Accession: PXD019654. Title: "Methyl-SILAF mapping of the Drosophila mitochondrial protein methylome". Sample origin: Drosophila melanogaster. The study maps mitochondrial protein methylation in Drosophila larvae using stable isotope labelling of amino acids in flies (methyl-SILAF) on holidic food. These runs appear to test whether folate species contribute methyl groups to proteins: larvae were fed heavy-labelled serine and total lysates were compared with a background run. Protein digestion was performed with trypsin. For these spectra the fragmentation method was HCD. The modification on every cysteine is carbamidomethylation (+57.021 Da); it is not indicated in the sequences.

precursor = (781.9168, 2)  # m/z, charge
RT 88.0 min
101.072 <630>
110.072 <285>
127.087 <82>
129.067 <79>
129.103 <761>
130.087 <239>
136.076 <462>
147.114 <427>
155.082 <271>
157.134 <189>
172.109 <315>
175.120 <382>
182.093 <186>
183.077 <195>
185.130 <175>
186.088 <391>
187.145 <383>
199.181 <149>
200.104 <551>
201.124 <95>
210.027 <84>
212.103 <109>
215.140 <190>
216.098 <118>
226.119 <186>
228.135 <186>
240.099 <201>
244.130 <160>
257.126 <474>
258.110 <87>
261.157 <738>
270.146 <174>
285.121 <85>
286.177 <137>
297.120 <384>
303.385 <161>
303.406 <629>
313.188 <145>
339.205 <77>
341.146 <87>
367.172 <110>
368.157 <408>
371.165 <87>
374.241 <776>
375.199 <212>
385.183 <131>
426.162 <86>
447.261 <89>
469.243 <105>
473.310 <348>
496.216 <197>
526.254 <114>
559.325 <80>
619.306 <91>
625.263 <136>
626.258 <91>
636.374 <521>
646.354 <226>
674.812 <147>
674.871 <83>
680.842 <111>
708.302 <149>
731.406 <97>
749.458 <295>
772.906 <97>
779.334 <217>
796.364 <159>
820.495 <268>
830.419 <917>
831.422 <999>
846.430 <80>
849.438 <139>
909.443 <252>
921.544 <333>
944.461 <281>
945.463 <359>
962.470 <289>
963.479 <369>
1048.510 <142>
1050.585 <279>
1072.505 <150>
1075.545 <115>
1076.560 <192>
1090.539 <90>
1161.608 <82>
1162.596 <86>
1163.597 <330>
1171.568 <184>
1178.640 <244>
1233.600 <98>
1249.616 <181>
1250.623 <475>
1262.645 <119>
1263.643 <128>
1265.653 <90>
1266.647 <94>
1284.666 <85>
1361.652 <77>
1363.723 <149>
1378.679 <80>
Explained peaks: y1 (147.114), y2 (261.157), y3 (374.241), y4 (473.310), y5 (636.374), y6 (749.458), y7 (820.495), y8 (921.544), y9 (1050.585), y10 (1178.640), y12 (1363.723), b2 (200.104), b3 (257.126), b4 (385.183), y1-H2O (129.103), y1-NH3 (130.087), y2-NH3 (244.130), b2-H2O (182.093), b2-NH3 (183.077), b3-NH3 (240.099), b4-H2O (367.172), b4-NH3 (368.157), b5-NH3 (496.216), b6-NH3 (625.263), b8-H2O (796.364), b9-H2O (909.443), b10-H2O (1072.505), b11-H2O (1171.568), b12-H2O (1284.666), a1 (101.072), a2 (172.109), precursor-H2O²⁺ (772.906), AG internal (129.067), AI-CO internal (157.134), AI internal (185.130), GQ internal (186.088), LN internal (228.135), QE internal (258.110), TAI internal (286.177), AIYV internal (447.261), imm. Y (136.076)
Suggested sequence: QAGQQETAIYVLNK
P(correct): 99%
Elemental formula: C68H111N19O23 | Monoisotopic mass: 1561.8100 Da | Precursor error: +5.8 ppm | Share of listed intensity explained: 50% | Cleavages seen: 12 of 13 | Source protein: RE63573p (TwdlH, Q9VBD4) | Protein positions: 133-146 | Protein's organism: Drosophila melanogaster